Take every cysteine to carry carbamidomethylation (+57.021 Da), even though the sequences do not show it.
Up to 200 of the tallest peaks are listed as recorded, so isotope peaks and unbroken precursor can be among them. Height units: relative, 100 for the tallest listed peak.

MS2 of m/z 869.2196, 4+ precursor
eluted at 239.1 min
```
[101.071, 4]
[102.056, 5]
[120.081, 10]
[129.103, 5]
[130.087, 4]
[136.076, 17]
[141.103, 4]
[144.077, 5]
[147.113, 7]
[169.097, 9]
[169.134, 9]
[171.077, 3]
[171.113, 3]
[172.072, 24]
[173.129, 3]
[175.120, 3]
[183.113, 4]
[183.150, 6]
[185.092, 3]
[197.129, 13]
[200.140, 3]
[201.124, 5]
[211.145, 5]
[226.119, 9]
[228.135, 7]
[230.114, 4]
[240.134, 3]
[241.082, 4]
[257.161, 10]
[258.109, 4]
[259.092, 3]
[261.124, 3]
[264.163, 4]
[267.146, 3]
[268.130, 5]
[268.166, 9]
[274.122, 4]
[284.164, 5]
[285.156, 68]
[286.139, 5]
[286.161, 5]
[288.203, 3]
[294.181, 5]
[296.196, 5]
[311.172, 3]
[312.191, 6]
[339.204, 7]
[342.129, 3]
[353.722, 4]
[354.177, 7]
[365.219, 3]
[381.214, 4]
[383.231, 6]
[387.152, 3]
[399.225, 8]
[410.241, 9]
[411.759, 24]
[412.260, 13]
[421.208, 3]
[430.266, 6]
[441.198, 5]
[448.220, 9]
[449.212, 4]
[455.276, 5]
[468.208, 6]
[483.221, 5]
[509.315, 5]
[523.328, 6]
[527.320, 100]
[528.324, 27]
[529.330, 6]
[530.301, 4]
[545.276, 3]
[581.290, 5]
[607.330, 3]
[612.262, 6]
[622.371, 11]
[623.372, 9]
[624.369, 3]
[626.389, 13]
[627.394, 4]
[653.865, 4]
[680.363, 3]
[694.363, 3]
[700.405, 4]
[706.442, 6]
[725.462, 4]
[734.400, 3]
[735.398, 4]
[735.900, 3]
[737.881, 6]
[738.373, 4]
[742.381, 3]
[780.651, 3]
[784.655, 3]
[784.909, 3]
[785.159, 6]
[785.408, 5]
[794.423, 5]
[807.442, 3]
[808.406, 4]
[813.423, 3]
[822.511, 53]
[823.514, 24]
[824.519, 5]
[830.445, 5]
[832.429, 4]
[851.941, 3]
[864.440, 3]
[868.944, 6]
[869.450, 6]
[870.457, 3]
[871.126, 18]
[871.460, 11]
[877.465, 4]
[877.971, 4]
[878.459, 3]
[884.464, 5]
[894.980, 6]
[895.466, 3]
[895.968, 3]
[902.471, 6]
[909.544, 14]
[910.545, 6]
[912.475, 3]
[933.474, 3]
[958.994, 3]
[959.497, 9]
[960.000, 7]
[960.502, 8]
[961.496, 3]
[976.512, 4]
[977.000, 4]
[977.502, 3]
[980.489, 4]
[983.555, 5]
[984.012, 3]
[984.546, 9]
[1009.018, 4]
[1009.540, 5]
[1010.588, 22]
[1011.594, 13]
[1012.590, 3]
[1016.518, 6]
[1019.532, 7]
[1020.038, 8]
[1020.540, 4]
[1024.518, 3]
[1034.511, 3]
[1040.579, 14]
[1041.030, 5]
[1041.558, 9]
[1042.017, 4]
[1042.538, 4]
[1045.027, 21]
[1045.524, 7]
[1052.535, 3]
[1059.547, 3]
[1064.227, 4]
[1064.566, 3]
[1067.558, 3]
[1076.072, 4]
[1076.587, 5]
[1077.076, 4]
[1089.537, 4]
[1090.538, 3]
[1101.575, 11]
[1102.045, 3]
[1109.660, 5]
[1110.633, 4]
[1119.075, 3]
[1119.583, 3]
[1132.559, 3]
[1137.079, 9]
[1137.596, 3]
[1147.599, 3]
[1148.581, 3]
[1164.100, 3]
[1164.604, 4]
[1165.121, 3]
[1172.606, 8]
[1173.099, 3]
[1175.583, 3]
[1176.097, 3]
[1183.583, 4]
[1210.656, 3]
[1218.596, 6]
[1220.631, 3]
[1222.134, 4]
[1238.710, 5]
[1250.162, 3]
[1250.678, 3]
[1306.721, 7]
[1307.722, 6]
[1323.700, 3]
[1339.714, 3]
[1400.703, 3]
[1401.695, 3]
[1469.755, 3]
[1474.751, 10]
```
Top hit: NGIYPLTAFGLPRPQQPQQEEVTSPVVPPSVK
Match confidence: high
Formula: C158H249N41O47
Monoisotopic mass: 3472.8355 Da
Precursor error: +4.0 ppm
Matched intensity: 54%
Organism: Homo sapiens
Order taken from the database: N1-G2, L6-A8, F9-E20, P29-V31
Annotation: 101.071 is imm(Q), 102.056 is imm(E), 120.081 is imm(F), 129.103 is y1-H2O, 130.087 is y1-NH3, 136.076 is imm(Y), 144.077 is a2, 147.113 is y1, 169.134 is internal PV-CO, 171.113 is internal GI, 172.072 is b2, 173.129 is internal VT-CO, 183.113 is internal VT-H2O, 183.150 is internal PL-CO, 185.092 is internal SP, 197.129 is internal PV, 201.124 is internal VT, 211.145 is internal PL, 226.119 is internal PQ, 230.114 is internal QE-CO, 241.082 is internal EE-H2O, 257.161 is a3, 258.109 is internal QE, 259.092 is internal EE, 261.124 is internal YP, 264.163 is y5++, 267.146 is b3-H2O, 268.130 is b3-NH3, 268.166 is internal GLP, 285.156 is b3, 286.139 is internal TSP, 286.161 is b3 isotope, 294.181 is internal VPP, 296.196 is internal PVV, 312.191 is internal PLT, 354.177 is internal PQQ, 381.214 is internal VPPS, 383.231 is internal PLTA, 387.152 is internal QEE, 411.759 is y8++, 412.260 is y4-H2O, 430.266 is y4, 448.220 is b4, 455.276 is y9++, 483.221 is internal PQQE, 509.315 is y5-H2O, 527.320 is y5, 528.324 is y5 isotope, 529.330 is y5 2nd isotope, 530.301 is internal PLTAF, 545.276 is b5, 607.330 is internal PRPQQ, 612.262 is internal PQQEE, 626.389 is y6, 627.394 is y6 isotope, 725.462 is y7, 742.381 is b7-NH3, 813.423 is b8-NH3, 822.511 is y8, 823.514 is y8 isotope, 824.519 is y8 2nd isotope, 830.445 is b8, 909.544 is y9, 910.545 is y9 isotope, 959.497 is b9-H2O, 960.502 is b9-H2O isotope, 1010.588 is y10, 1011.594 is y10 isotope, 1012.590 is y10 2nd isotope, 1016.518 is b10-H2O, 1109.660 is y11, 1238.710 is y12

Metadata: Organism: Homo sapiens. Conditions of this sample: material: cell line; strain: IOSE7576. Proteolysis was carried out with trypsin. These are HCD spectra.